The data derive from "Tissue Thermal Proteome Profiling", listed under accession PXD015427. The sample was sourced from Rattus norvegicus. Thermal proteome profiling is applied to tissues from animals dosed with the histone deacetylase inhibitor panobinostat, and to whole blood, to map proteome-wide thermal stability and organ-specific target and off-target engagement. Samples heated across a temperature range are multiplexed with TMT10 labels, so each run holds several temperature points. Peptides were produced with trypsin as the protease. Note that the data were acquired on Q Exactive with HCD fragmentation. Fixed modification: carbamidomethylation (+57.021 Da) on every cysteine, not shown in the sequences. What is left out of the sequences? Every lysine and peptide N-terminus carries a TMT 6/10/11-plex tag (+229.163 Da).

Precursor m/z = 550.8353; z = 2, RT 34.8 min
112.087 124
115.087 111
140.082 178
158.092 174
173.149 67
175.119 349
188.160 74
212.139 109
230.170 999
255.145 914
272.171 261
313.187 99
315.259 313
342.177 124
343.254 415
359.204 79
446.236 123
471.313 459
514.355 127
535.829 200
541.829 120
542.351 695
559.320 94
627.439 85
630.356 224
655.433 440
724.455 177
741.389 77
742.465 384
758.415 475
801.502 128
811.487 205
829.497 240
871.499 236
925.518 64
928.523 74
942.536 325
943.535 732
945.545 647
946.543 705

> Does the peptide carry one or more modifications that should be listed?
None.

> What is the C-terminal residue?
Arginine (R).

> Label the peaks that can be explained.
y1 +R (175.119), y2 +P (272.171), y3 +S (359.204), y4 +S (446.236), y5 +I (559.320), y6 +A (630.356), y7 +Q (758.415), b1 +L (343.254), b2 +Q (471.313), b3 +A (542.351), b4 +I (655.433), b5 +S (742.465), b6 +S (829.497), y1-NH3 (158.092), y2-NH3 (255.145), y3-NH3 (342.177), y7-NH3 (741.389), b5-H2O (724.455), b6-H2O (811.487), a1 (315.259), a3 (514.355), a4 (627.439), a6 (801.502), precursor-H2O²⁺ (541.829), internal QAI (313.187), immonium R-NH3 (112.087), cleaved tag (230.170)

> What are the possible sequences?
LQAISSPR [99%]

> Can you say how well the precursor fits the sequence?
Computed m/z 550.8349, giving +0.7 ppm error.

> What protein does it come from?
Phospholipid transfer protein (Pltp, E9PSP1), residues 431 to 438; the same sequence is also encoded elsewhere (other genes: 1).

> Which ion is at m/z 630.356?
Ion y6 is the peak at m/z 630.356: the last 6 residues (AISSPR), charge 1+.

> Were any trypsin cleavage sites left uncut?
None.